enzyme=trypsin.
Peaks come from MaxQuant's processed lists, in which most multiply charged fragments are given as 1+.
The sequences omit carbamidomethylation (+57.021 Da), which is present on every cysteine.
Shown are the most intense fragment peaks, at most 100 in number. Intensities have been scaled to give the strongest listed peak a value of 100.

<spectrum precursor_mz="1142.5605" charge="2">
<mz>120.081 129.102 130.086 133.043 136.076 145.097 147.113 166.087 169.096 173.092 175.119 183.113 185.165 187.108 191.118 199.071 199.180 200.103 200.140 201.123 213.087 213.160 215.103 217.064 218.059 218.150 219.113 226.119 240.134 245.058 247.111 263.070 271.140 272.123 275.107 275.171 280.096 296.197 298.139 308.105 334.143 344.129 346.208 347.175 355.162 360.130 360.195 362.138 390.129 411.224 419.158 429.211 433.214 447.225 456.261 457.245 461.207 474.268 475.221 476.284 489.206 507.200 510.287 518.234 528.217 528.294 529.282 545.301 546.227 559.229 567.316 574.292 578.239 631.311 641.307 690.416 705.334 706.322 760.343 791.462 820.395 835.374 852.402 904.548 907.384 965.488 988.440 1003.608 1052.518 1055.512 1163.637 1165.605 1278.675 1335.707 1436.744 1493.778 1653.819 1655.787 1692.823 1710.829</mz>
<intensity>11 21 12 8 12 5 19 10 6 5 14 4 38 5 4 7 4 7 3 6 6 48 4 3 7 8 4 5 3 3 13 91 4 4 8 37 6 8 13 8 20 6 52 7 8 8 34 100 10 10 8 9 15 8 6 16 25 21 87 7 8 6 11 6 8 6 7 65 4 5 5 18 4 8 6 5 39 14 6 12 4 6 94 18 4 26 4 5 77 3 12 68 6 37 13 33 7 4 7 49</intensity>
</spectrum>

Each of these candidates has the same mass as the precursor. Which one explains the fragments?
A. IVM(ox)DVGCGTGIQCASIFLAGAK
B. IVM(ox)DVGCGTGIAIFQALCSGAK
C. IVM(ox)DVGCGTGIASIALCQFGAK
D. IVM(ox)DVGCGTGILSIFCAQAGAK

Answer: D
Matched b and y ion counts: 16 for A, 15 for B, 15 for C and 22 for D.

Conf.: high
Fragment matches: 147.113 (y1 +K); 218.150 (y2 +A); 275.171 (y3 +G); 346.208 (y4 +A); 474.268 (y5 +Q); 545.301 (y6 +A); 705.334 (y7 +C); 852.402 (y8 +F); 965.488 (y9 +I); 1052.518 (y10 +S); 1165.605 (y11 +L); 1278.675 (y12 +I); 1335.707 (y13 +G); 1436.744 (y14 +T); 1493.778 (y15 +G); 1653.819 (y16 +C); 1710.829 (y17 +G); 213.160 (b2 +IV); 360.195 (b3 +M(ox)); 475.221 (b4 +D); 574.292 (b5 +V); 631.311 (b6 +G); 129.102 (y1-H2O); 130.086 (y1-NH3); 200.140 (y2-H2O); 201.123 (y2-NH3); 457.245 (y5-NH3); 835.374 (y8-NH3); 1692.823 (y17-H2O); 296.197 (b3-CH4SO); 411.224 (b4-CH4SO); 567.316 (b6-CH4SO); 1055.512 (b11-CH4SO); 185.165 (a2); 447.225 (a4); 187.108 (internal-DV-CO); 200.103 (internal-AQ); 215.103 (internal-DV); 218.059 (internal-GC); 247.111 (internal-VM(ox)); 263.070 (internal-M(ox)D); 271.140 (internal-AQA); 272.123 (internal-DVG); 308.105 (internal-FC); 360.130 (internal-CAQ); 362.138 (internal-VM(ox)D); 419.158 (internal-M(ox)DVG); 461.207 (internal-VM(ox)DV); 507.200 (internal-FCAQ); 120.081 (imm F); 133.043 (imm C(cam))